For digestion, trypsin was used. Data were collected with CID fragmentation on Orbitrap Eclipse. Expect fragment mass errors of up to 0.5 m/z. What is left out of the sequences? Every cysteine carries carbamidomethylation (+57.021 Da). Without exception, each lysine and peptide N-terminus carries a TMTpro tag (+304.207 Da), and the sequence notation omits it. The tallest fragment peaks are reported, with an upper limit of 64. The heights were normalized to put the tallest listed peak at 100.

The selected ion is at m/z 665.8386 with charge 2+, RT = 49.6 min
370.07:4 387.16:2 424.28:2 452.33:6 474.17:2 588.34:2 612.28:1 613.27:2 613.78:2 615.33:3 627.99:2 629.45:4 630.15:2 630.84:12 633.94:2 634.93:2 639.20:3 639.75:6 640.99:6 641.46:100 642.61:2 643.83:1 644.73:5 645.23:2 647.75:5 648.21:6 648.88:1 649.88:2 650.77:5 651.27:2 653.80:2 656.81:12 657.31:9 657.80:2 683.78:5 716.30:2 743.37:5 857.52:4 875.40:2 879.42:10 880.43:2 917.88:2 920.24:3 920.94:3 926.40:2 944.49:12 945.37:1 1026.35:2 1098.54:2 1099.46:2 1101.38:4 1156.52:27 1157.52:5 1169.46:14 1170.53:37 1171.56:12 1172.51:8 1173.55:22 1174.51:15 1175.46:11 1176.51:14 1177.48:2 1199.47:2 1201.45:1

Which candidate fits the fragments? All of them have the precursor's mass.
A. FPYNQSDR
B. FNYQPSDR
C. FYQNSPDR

(C)
The matched b and y ions number 3 for A, 5 for B and 11 for C.

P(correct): 0.99
Annotation: 1156.52 [b7] | 656.81 [parent-H2O^2+] | 944.49 [b5] | 879.42 [y7] | 452.33 [b1] | 1157.52 [b7 isotope] | 743.37 [b3] | 857.52 [b4] | 615.33 [b2] | 474.17 [y4] | 588.34 [y5] | 880.43 [y7 isotope] | 387.16 [y3] | 945.37 [b5 isotope]